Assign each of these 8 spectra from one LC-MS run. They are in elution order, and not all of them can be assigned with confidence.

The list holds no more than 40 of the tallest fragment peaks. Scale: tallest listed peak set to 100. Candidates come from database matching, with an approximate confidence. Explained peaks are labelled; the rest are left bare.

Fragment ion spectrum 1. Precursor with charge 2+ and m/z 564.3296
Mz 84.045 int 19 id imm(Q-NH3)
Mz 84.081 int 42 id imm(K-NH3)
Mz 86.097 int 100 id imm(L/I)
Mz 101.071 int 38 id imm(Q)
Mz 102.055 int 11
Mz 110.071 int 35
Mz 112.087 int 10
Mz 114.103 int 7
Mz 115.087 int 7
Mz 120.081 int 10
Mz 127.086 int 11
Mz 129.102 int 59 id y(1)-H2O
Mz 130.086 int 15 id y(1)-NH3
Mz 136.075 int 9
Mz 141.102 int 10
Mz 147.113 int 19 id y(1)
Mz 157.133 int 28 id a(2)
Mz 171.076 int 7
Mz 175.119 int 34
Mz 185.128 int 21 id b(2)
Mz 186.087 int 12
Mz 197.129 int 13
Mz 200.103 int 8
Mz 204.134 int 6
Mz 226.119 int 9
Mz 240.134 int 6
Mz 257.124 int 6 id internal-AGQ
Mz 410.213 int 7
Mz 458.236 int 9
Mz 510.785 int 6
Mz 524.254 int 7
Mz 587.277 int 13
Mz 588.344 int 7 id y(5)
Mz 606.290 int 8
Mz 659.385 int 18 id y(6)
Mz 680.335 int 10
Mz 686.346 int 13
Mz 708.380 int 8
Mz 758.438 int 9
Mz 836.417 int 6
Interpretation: IAGQVAAANK[Carbamidomethyl]K 70%

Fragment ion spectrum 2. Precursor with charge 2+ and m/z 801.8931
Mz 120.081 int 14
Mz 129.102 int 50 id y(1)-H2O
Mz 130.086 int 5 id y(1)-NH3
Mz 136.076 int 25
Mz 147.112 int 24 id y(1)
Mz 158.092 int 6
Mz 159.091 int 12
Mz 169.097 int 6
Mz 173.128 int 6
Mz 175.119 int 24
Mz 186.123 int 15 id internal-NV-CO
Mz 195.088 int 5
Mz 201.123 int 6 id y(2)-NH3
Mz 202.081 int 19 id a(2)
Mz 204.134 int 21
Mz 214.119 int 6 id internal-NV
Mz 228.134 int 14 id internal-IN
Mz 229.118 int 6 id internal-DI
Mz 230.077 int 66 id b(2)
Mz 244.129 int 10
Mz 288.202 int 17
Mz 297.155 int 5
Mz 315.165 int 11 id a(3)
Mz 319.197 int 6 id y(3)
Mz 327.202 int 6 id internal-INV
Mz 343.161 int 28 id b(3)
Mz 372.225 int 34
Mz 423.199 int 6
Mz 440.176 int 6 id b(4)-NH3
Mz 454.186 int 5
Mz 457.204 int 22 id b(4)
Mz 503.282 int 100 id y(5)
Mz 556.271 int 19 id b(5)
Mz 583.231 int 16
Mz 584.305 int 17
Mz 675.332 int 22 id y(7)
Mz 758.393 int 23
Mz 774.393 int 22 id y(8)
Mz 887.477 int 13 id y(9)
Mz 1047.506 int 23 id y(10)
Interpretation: [Carbamidomethyl]-GDINVC[Carbamidomethyl]IVGDPSTAK 75%

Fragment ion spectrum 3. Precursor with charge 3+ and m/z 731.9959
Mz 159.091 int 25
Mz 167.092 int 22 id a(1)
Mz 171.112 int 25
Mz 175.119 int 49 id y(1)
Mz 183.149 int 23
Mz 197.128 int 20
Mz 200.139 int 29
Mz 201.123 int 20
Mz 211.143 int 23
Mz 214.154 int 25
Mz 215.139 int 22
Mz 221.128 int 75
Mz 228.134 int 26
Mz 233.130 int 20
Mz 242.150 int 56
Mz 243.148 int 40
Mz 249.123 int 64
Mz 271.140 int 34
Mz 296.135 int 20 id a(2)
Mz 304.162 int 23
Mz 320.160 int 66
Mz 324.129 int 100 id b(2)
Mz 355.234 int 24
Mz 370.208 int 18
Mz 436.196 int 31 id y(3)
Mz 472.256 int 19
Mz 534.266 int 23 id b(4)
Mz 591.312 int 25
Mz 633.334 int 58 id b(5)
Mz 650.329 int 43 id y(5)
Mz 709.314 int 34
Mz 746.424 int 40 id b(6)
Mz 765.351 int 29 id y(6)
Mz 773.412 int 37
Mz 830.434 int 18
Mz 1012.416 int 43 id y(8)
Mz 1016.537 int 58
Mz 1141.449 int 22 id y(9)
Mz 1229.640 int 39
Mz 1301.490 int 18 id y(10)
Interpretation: [Carbamidomethyl]-HEPLVLFC[Carbamidomethyl]ESC[Carbamidomethyl]DTLTC[Carbamidomethyl]R 55% or H[Carbamidomethyl]EPLVLFC[Carbamidomethyl]ESC[Carbamidomethyl]DTLTC[Carbamidomethyl]R 15%
Positional isomers that this scan does not fully resolve.

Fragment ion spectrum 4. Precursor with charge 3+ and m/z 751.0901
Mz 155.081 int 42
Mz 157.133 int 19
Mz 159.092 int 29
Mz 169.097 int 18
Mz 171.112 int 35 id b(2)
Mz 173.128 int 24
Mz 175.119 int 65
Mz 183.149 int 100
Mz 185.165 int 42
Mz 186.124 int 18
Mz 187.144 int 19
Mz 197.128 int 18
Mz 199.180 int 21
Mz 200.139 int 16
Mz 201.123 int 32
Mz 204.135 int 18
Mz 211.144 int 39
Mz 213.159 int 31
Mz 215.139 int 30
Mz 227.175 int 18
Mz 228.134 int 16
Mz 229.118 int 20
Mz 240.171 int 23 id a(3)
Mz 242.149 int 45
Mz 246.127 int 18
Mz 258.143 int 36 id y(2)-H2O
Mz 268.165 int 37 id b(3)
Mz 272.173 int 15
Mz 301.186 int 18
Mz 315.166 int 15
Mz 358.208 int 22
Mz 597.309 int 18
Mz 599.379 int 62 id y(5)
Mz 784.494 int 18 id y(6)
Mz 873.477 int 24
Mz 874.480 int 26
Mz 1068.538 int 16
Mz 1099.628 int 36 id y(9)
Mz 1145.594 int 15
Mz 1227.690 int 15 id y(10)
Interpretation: IGPILDNSTLQSEVK[Carbamidomethyl]PILEK 35%

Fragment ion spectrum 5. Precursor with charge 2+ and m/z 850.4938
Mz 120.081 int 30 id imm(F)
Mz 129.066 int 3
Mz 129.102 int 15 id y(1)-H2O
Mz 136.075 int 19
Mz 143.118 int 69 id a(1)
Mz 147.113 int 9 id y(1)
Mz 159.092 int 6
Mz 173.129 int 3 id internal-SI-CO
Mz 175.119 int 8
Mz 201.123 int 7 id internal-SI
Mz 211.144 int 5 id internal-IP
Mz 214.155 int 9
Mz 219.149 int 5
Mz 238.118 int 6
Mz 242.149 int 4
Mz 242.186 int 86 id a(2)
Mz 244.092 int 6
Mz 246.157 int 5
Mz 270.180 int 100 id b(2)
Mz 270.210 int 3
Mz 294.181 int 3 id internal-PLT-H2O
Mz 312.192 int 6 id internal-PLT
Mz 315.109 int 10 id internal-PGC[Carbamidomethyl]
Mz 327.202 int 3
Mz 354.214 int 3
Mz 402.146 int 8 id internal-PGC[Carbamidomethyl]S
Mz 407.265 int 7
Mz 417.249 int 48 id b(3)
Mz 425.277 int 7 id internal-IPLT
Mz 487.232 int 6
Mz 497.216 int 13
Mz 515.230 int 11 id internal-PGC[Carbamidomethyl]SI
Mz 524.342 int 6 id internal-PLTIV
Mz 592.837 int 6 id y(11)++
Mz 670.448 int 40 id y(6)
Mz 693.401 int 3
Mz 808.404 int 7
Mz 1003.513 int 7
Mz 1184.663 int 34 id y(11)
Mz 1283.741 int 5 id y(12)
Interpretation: [Carbamidomethyl]-IVFVPGC[Carbamidomethyl]SIPLTIVK 40%

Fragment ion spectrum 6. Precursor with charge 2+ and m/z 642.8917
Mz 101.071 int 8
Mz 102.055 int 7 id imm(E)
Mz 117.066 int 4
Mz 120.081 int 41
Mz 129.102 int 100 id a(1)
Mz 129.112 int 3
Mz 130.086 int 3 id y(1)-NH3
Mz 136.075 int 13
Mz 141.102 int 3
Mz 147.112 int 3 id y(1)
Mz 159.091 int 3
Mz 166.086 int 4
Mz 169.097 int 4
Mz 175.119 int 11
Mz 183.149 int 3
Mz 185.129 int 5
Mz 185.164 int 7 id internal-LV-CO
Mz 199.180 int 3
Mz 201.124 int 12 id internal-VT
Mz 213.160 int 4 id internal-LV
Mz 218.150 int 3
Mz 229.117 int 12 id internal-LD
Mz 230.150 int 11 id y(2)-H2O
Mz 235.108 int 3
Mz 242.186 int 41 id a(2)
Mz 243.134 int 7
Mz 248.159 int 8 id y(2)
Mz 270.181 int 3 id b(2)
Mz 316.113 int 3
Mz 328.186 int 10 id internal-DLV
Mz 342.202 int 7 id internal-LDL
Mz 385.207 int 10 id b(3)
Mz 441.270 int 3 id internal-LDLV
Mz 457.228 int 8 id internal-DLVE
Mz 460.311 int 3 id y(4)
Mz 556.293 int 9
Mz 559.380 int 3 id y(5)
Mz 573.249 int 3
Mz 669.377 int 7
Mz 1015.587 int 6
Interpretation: [Carbamidomethyl]-VLDLVEVLVTK 75%

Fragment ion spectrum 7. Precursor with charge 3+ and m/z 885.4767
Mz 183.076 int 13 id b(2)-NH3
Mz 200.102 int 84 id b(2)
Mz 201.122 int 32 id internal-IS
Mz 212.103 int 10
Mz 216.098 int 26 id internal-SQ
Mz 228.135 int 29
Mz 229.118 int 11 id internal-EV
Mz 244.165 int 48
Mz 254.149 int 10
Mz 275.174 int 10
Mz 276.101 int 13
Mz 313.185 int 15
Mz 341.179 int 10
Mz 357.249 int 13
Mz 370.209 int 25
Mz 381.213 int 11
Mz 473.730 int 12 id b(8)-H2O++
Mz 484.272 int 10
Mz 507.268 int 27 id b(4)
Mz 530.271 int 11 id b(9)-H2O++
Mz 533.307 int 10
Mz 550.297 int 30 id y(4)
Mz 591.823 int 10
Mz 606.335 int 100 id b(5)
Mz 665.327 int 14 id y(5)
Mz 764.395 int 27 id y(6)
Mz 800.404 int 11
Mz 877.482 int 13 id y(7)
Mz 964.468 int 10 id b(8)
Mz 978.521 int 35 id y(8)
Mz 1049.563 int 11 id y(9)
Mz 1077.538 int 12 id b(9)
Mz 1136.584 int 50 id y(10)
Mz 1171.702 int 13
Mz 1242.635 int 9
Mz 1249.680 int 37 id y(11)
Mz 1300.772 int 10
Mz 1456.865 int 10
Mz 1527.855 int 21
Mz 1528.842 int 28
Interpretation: AQH[Carbamidomethyl]IVPC[Carbamidomethyl]TISQLLSATLVDEVFR 35% or [Carbamidomethyl]-AQHIVPC[Carbamidomethyl]TISQLLSATLVDEVFR 5%
Positional isomers that this scan does not fully resolve.

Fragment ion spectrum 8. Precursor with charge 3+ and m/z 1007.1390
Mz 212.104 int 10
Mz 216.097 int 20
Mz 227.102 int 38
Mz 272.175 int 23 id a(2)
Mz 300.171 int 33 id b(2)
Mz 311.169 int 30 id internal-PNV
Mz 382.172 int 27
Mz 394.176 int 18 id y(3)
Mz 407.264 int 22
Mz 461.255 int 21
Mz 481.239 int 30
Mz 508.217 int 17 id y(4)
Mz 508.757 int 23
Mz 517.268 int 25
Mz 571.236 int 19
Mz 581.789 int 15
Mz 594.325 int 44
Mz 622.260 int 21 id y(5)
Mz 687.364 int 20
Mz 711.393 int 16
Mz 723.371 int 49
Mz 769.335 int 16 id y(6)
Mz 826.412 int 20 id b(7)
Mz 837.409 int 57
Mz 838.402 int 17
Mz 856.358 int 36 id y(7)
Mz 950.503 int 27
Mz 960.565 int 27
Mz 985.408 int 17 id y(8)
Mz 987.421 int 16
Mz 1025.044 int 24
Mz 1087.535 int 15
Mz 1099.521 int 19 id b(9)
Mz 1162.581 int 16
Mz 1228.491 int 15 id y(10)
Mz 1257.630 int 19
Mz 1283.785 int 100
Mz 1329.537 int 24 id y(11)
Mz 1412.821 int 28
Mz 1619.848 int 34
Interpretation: LWESPNVLC[Carbamidomethyl]LVYDVTNEESFNNC[Carbamidomethyl]SK via the M+2 peak 90%

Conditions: Sampled organism(s): Homo sapiens. Sample details: strain: UM-UC-3; material: cultured cells; genotype: empty vector control; health: urothelial carcinoma; medium: DMEM GlutaMAX with 10% fetal calf serum. The protease here was trypsin. Acquisition details: instrument Q Exactive, fragmentation HCD.